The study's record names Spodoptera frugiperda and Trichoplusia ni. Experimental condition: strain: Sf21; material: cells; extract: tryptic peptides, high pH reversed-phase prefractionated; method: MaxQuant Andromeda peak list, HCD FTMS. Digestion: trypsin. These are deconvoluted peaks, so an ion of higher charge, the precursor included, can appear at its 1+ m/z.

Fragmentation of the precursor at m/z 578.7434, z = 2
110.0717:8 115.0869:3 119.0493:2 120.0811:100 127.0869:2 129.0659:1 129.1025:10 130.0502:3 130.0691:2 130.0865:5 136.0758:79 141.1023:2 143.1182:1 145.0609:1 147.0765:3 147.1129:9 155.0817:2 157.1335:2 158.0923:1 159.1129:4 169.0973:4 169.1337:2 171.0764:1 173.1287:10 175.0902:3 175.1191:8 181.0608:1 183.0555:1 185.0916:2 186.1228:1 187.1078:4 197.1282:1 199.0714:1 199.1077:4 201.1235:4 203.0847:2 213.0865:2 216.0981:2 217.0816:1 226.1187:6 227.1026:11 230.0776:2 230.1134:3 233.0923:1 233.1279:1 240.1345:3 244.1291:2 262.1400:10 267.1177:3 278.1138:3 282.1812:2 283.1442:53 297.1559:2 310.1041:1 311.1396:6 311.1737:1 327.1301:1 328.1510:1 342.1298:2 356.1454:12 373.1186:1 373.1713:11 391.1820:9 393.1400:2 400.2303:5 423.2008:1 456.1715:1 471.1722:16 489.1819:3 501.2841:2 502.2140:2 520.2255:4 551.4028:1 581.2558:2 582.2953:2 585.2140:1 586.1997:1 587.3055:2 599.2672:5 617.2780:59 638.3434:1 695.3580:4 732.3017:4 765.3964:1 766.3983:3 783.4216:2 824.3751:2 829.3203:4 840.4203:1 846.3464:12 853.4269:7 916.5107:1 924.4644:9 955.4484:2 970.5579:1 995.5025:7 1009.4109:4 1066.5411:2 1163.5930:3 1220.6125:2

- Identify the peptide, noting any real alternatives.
  FYNDPEEDK
Reliability: 99%

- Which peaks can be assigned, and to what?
  120.08	immonium F
129.10	y1-H2O
130.09	y1-NH3
136.08	immonium Y
147.11	y1
185.09	int. DP-CO
199.11	int. PE-CO
213.09	int. DP
227.10	int. PE
230.08	int. ND
244.13	y2-H2O
262.14	y2
278.11	int. YN
283.14	a2
311.14	b2
327.13	int. NDP
342.13	int. DPE
356.15	int. PEE
373.17	y3-H2O
391.18	y3
393.14	int. YND
456.17	int. NDPE
471.17	int. DPEE
502.21	y4-H2O
520.23	y4
599.27	y5-H2O
617.28	y5
732.30	y6
829.32	y7-NH3
846.35	y7
1009.41	y8

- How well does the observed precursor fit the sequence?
  Since the calculated m/z is 578.7433, the error works out to +0.2 ppm.